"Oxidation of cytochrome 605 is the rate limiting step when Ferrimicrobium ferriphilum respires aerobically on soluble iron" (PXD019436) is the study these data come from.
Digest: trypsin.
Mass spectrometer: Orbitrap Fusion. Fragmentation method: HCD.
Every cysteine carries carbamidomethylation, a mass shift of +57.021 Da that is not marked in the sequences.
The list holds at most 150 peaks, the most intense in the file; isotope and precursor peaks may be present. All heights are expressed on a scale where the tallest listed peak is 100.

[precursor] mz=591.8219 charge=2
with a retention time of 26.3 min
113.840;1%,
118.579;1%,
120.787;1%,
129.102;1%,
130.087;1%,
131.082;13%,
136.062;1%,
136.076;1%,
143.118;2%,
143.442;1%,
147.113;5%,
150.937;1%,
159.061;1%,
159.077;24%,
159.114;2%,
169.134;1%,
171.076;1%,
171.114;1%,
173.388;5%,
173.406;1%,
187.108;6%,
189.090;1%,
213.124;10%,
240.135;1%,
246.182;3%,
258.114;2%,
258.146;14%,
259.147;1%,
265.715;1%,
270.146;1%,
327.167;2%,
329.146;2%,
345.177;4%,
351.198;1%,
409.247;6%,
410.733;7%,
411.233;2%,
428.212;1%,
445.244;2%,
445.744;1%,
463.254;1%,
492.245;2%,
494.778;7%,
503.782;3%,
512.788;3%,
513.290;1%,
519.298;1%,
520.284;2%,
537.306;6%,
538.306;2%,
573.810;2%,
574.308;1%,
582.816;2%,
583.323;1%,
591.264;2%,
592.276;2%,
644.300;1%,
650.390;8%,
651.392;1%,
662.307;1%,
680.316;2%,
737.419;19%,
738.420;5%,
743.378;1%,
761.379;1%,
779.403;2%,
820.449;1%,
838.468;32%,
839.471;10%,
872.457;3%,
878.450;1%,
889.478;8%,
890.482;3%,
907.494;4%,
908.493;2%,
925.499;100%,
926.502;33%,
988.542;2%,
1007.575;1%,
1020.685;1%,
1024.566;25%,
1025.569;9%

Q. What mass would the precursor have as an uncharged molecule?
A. 1181.629 Da, calculated as (m/z − 1.00728) × 2.

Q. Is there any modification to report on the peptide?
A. None to report.

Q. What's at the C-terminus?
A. The residue is lysine (K).

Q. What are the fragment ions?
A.
ion	m/z
y1-H2O	129.102
y1-NH3	130.087
a2	131.082
imm. Y	136.076
int. AV-CO	143.118
y1	147.113
b2	159.077
int. VS-CO	159.114
int. AV	171.114
int. VS	187.108
b3-H2O	240.135
y2	246.182
b3	258.146
b3 13C	259.147
b4-H2O	327.167
b4	345.177
y3	409.247
y7-H2O(2+)	410.733
y7-H2O(2+) 13C	411.233
b5-H2O	428.212
y8(2+)	463.254
int. SLQY	492.245
y9-H2O(2+)	503.782
y9(2+)	512.788
y9(2+) 13C	513.290
y4-NH3	520.284
y4	537.306
y4 13C	538.306
precursor-H2O(2+)	582.816
precursor-H2O(2+) 13C	583.323
y5	650.390
y5 13C	651.392
y6	737.419
y6 13C	738.420
y7-H2O	820.449
y7	838.468
y7 13C	839.471
y8-H2O	907.494
y8-H2O 13C	908.493
y8	925.499
y8 13C	926.502
y9	1024.566
y9 13C	1025.569

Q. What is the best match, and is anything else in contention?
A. {"SAVSTSLQYVK": "near certain, 99%"}

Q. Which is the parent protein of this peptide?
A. Holin-X, holin superfamily III (FEAC_02320, A0A0D8FXB5), residues 9 to 19.

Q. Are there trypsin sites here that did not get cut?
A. No site was missed.